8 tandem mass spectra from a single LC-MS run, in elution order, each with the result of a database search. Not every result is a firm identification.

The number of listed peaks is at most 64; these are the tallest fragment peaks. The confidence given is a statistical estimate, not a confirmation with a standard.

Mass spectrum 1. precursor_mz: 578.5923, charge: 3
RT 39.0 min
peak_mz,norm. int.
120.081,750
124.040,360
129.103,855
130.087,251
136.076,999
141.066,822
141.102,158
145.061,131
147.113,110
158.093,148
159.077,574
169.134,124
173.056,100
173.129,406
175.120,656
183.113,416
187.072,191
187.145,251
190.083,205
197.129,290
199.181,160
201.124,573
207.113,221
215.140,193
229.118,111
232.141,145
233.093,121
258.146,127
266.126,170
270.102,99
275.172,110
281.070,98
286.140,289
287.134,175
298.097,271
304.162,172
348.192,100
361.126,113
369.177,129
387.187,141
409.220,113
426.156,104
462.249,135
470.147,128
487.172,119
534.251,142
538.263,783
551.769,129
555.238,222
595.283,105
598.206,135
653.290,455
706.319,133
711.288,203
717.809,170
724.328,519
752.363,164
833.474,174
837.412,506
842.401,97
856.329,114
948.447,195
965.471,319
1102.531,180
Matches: {"GELD[Carbamidomethyl]C[Carbamidomethyl]HQLADSFRE": "85%"}
Calculated mass: 1732.7475 Da | Backbone bonds with an ion: 9 of 13 | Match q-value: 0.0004
Peak assignments: 538.263 is y(4); 120.081 is imm F; 159.077 is a(2); 724.328 is y(6); 837.412 is y(7); 653.290 is y(5); 965.471 is y(8); 948.447 is y(8)-NH3; 187.072 is b(2); 1102.531 is y(9); 287.134 is y(2)-NH3; 304.162 is y(2); 717.809 is y(11)²⁺; 387.187 is int LADS; 598.206 is int D[Carbamidomethyl]C[Carbamidomethyl]HQ; 706.319 is y(6)-H2O; 551.769 is y(9)²⁺; 470.147 is int D[Carbamidomethyl]C[Carbamidomethyl]H; 426.156 is int C[Carbamidomethyl]HQ

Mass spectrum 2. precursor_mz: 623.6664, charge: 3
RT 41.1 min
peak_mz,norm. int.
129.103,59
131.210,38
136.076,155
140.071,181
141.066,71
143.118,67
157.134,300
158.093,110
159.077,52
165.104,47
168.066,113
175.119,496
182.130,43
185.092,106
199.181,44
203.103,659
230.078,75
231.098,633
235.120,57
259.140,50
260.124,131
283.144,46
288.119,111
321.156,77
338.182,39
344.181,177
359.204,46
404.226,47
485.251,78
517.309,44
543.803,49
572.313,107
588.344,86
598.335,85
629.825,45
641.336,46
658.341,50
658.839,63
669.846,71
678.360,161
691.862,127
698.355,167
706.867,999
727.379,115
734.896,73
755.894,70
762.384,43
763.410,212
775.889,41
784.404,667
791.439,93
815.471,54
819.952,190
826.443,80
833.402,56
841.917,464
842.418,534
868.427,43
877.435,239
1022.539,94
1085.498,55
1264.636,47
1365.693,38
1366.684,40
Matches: {"TELLPGDRD[Carbamidomethyl]NLAIQTR": "35%", "TELLPGD[Carbamidomethyl]RDNLAIQTR": "35%"}
The doubt is over which residue is modified.
Peak assignments for the first candidate: 706.867 is y(12)²⁺; 203.103 is a(2); 231.098 is b(2); 175.119 is y(1); 763.410 is y(13)²⁺; 819.952 is y(14)²⁺; 344.181 is b(3); 698.355 is y(12)-NH3²⁺; 158.093 is y(1)-NH3; 572.313 is y(9)²⁺; 588.344 is y(5); 658.839 is y(11)²⁺ iso1; 815.471 is y(7); 259.140 is y(2)-NH3; 658.341 is y(11)²⁺; 404.226 is y(3); 629.825 is y(10)²⁺; 517.309 is y(4)

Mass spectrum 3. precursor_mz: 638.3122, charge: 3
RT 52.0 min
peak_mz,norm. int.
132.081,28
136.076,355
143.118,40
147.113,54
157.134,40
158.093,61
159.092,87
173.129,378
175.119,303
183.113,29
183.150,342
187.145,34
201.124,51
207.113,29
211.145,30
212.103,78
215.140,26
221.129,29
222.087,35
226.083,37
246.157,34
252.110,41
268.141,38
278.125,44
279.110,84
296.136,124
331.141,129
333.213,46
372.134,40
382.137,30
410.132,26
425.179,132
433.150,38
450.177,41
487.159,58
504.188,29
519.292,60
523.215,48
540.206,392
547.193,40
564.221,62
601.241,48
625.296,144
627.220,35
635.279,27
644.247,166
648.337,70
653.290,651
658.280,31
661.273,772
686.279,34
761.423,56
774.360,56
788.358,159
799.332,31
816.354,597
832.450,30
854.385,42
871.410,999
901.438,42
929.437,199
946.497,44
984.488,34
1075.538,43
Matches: {"[Carbamidomethyl]-THEDLYIIPIPNC[Carbamidomethyl]DR": "70%", "TH[Carbamidomethyl]EDLYIIPIPNC[Carbamidomethyl]DR": "5%"}
The doubt is over which residue is modified.
Peak assignments for the first candidate: 871.410 is y(7); 661.273 is y(5); 653.290 is b(5); 816.354 is b(6); 540.206 is b(4); 136.076 is imm Y; 183.150 is int IP-CO; 175.119 is y(1); 929.437 is b(7); 644.247 is y(5)-NH3; 788.358 is a(6); 625.296 is a(5); 425.179 is b(3); 331.141 is y(5)²⁺; 296.136 is b(2); 212.103 is int PN; 564.221 is y(4); 158.093 is y(1)-NH3; 487.159 is int PNC[Carbamidomethyl]D; 774.360 is y(6); 278.125 is b(2)-H2O; 901.438 is a(7); 854.385 is y(7)-NH3; 450.177 is y(3); 372.134 is int PNC[Carbamidomethyl]; 547.193 is y(4)-NH3; 268.141 is a(2); 433.150 is y(3)-NH3; 984.488 is y(8); 382.137 is int HED; 211.145 is int IP; 635.279 is b(5)-H2O

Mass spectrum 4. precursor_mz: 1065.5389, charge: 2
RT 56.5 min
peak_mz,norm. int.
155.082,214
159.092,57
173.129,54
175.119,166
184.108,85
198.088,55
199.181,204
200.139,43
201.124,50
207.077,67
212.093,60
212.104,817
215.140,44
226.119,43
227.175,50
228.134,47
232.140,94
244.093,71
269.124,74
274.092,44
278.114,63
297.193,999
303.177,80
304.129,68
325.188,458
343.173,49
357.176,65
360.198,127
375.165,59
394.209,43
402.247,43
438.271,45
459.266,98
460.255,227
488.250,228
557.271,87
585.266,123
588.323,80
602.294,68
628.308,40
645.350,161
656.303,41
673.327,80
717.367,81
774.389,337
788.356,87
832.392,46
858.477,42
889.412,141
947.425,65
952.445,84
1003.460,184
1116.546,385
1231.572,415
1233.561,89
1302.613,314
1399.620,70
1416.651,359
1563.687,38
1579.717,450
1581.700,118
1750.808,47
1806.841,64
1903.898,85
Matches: {"IIPGGIYNADLNDE[Carbamidomethyl]WVQR": "20%", "IIPGGIYNADLND[Carbamidomethyl]EWVQR": "5%"}
The doubt is over which residue is modified.
Peak assignments for the first candidate: 212.104 is int PGG; 325.188 is int IPGG; 1579.717 is y(12); 1231.572 is y(9); 1116.546 is y(8); 1416.651 is y(11); 774.389 is y(5); 1302.613 is y(10); 488.250 is int PGGIY; 199.181 is a(2); 1003.460 is y(7); 175.119 is y(1); 889.412 is y(6); 1903.898 is y(16); 952.445 is y(16)²⁺; 588.323 is y(4); 303.177 is y(2); 1399.620 is y(11)-NH3; 602.294 is int PGGIYN; 1806.841 is y(15); 159.092 is imm W; 227.175 is b(2); 228.134 is int GGI; 438.271 is b(5); 402.247 is y(3)

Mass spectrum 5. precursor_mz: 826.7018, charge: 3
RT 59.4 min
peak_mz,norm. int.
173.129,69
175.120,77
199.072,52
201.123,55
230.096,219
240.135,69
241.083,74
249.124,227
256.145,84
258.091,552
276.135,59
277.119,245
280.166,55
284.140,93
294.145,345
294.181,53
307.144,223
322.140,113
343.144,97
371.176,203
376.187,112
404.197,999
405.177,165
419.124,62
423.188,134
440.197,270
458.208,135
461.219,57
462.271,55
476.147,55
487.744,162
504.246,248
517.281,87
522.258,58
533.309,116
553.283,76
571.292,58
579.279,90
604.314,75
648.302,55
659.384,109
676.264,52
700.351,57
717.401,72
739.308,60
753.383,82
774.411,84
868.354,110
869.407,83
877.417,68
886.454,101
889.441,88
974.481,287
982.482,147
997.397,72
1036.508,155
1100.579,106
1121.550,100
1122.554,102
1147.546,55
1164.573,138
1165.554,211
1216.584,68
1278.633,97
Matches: {"[Carbamidomethyl]-TYTVGC[Carbamidomethyl]EEC[Carbamidomethyl]TVFPC[Carbamidomethyl]LSIPC[Carbamidomethyl]K": "75%"}
Peak assignments: 404.197 is y(3); 258.091 is int PC[Carbamidomethyl]; 294.145 is a(2); 974.481 is y(8); 504.246 is b(4)-H2O; 307.144 is y(2); 230.096 is int PC[Carbamidomethyl]-CO; 371.176 is int PC[Carbamidomethyl]L; 405.177 is b(3)-H2O; 487.744 is y(8)²⁺; 458.208 is int PC[Carbamidomethyl]LS; 423.188 is b(3); 322.140 is b(2); 868.354 is b(7); 1122.554 is y(9) iso1; 1121.550 is y(9); 579.279 is b(5); 517.281 is y(4); 604.314 is y(5); 717.401 is y(6); 997.397 is b(8); 173.129 is int TV-CO; 419.124 is int C[Carbamidomethyl]EE; 739.308 is b(6); 571.292 is int PC[Carbamidomethyl]LSI; 522.258 is b(4); 476.147 is int GC[Carbamidomethyl]EE; 201.123 is int TV

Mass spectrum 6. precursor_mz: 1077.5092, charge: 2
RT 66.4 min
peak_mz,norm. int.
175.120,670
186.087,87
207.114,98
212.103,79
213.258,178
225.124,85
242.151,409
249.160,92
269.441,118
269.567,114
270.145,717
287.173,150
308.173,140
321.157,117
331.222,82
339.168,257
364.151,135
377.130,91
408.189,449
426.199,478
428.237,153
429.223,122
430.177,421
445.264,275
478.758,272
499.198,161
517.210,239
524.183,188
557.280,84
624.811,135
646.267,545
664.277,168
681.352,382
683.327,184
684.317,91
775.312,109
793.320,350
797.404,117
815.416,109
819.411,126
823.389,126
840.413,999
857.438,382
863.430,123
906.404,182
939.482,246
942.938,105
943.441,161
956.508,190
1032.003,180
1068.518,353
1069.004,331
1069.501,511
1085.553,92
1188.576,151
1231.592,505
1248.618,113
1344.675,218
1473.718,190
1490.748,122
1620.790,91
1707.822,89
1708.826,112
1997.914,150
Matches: {"[Formyl]-QLC[Carbamidomethyl]SFEIYEVPWENRR": "90%"}
Calculated mass: 2153.0000 Da | Backbone bonds with an ion: 12 of 15 | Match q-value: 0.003
Peak assignments: 840.413 is y(6)-NH3; 270.145 is b(2); 175.120 is y(1); 646.267 is b(5)-H2O; 1069.501 is p-NH3²⁺ iso1; 1231.592 is y(9)-NH3; 430.177 is b(3); 242.151 is a(2); 681.352 is y(10)²⁺; 857.438 is y(6); 793.320 is b(6); 1069.004 is p-NH3²⁺; 445.264 is y(3); 939.482 is y(7)-NH3; 517.210 is b(4); 1344.675 is y(10)-NH3; 956.508 is y(7); 1473.718 is y(11)-NH3; 524.183 is int C[Carbamidomethyl]SFE; 683.327 is int PWENR; 906.404 is b(7); 664.277 is b(5); 943.441 is y(14)²⁺ iso1; 499.198 is b(4)-H2O; 428.237 is y(3)-NH3; 624.811 is y(9)²⁺; 364.151 is int SFE; 819.411 is y(12)²⁺; 1490.748 is y(11); 1248.618 is y(9); 1708.826 is y(13)-NH3 iso1; 775.312 is b(6)-H2O; 942.938 is y(14)²⁺; 1085.553 is y(8); 1620.790 is y(12)-NH3; 1707.822 is y(13)-NH3; 557.280 is y(4)-NH3; 331.222 is y(2)

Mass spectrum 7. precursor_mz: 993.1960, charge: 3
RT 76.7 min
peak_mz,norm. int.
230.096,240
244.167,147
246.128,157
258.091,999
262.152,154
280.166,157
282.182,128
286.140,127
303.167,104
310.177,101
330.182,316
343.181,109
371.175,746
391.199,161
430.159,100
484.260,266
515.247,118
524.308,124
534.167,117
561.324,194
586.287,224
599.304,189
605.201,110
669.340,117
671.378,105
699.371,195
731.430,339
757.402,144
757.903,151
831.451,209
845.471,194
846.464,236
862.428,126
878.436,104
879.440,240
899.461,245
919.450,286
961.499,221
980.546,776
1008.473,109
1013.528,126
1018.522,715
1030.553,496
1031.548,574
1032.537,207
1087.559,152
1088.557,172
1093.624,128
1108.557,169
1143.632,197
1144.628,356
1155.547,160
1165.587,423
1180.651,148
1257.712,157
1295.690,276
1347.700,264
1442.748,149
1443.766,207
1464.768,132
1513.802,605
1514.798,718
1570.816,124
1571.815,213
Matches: {"[Carbamidomethyl]-GLYGIKDDVFLSVPC[Carbamidomethyl]ILGQNGISDLVK": "20%", "GLYGIK[Carbamidomethyl]DDVFLSVPC[Carbamidomethyl]ILGQNGISDLVK": "5%"}
The doubt is over which residue is modified.
Peak assignments for the first candidate: 371.175 is int PC[Carbamidomethyl]I; 1514.798 is y(14) iso1; 1018.522 is b(9); 1513.802 is y(14); 1031.548 is y(10) iso1; 1030.553 is y(10); 1165.587 is b(10); 731.430 is y(7); 919.450 is b(8); 484.260 is int PC[Carbamidomethyl]IL; 1347.700 is b(12)-H2O; 1143.632 is y(11); 561.324 is y(5); 845.471 is y(8); 391.199 is b(3); 757.903 is y(14)²⁺ iso1; 757.402 is y(14)²⁺; 1464.768 is b(13); 1013.528 is y(10)-NH3; 669.340 is int PC[Carbamidomethyl]ILGQ; 671.378 is b(6)-H2O

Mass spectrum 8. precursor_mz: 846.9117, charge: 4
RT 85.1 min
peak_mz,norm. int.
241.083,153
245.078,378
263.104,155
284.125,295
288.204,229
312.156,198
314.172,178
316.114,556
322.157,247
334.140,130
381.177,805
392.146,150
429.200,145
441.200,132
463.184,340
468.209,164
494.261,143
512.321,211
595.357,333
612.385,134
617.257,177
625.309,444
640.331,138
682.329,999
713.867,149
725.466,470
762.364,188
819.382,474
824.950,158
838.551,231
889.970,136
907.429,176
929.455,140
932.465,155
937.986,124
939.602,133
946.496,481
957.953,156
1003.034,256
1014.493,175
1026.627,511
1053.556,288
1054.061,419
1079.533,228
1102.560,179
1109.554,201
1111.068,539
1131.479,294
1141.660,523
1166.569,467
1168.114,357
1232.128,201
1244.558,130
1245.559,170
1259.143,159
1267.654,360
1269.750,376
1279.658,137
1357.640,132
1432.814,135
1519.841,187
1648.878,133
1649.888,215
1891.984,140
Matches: {"WYQADSPPADLLLTEEEFLSFLHPEH[Carbamidomethyl]SR": "20%", "WYQADSPPADLLLTEEEFLSFLH[Carbamidomethyl]PEHSR": "15%"}
The doubt is over which residue is modified.
Peak assignments for the first candidate: 682.329 is y(5); 381.177 is int PPAD; 819.382 is y(6); 1166.569 is y(9); 284.125 is int PAD; 1131.479 is b(10); 322.157 is a(2); 1079.533 is y(8); 907.429 is y(14)²⁺; 1014.493 is y(16)²⁺; 1245.559 is b(11) iso1; 957.953 is y(15)²⁺; 932.465 is y(7); 713.867 is y(11)²⁺; 494.261 is int PPADL; 640.331 is y(10)²⁺; 1279.658 is y(10); 1357.640 is b(12); 1244.558 is b(11)

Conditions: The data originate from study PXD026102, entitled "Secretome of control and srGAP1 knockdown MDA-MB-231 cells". Taxonomy: Homo sapiens. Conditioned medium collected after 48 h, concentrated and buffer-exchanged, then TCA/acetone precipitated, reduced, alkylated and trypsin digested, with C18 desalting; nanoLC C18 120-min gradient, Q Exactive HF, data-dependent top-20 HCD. Digestion was done with trypsin. Spectrometer: Q Exactive HF.